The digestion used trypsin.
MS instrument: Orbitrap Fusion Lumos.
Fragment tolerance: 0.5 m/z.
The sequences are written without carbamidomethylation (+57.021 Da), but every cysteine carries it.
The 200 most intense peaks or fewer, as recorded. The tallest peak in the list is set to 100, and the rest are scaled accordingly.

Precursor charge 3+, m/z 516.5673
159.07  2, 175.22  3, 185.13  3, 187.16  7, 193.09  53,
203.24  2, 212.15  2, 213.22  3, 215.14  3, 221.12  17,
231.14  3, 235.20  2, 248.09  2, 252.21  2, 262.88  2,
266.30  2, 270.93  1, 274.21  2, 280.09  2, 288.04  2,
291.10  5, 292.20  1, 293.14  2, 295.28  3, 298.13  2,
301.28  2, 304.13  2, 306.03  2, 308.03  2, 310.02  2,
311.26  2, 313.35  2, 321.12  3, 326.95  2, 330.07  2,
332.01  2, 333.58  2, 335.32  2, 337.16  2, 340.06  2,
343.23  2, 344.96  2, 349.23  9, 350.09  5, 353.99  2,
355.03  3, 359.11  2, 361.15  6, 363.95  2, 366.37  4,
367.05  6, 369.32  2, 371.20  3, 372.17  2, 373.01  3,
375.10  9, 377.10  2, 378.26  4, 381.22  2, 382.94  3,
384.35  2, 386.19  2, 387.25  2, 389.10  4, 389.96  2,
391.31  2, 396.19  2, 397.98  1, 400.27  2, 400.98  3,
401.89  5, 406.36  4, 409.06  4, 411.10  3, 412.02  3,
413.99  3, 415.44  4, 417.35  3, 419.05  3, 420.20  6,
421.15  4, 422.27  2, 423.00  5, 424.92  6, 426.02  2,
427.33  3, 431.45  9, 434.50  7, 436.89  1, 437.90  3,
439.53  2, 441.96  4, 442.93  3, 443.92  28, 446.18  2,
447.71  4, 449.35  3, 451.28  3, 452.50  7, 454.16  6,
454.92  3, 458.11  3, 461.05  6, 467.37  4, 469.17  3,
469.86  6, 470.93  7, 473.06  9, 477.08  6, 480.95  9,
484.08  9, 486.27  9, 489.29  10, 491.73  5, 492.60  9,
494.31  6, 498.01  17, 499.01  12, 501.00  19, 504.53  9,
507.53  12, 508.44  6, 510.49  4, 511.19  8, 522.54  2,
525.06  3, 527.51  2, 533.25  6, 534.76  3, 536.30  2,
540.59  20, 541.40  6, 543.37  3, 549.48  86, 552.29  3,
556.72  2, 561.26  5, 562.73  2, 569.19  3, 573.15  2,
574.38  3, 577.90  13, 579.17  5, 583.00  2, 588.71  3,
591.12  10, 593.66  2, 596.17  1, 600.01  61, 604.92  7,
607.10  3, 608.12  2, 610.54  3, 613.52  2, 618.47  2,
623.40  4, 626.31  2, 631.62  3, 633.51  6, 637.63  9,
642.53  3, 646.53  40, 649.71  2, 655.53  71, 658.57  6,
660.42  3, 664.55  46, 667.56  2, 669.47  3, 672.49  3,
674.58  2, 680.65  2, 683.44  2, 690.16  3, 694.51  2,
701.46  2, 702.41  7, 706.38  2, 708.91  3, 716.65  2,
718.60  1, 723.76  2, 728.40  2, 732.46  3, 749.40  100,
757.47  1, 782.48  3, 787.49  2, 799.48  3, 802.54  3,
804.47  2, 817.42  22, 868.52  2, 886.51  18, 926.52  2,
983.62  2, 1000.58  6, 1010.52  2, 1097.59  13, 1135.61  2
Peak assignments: 175.22 y1; 193.09 a2; 221.12 b2; 375.10 y6++; 443.92 y7++; 451.28 b4; 489.29 y4; 501.00 y8++; 549.48 y9++; 600.01 y10++; 655.53 y11-H2O++; 664.55 y11++; 749.40 y6; 886.51 y7; 1000.58 y8; 1097.59 y9
Plausible peptides: {"GYETPNHPYQGER": 0.99}
Elemental formula: C67H94N20O23; Calculated monoisotopic mass: 1546.6801 Da; Error: +0.0 ppm; Intensity explained: 43%; Cleavages seen: 8 of 12; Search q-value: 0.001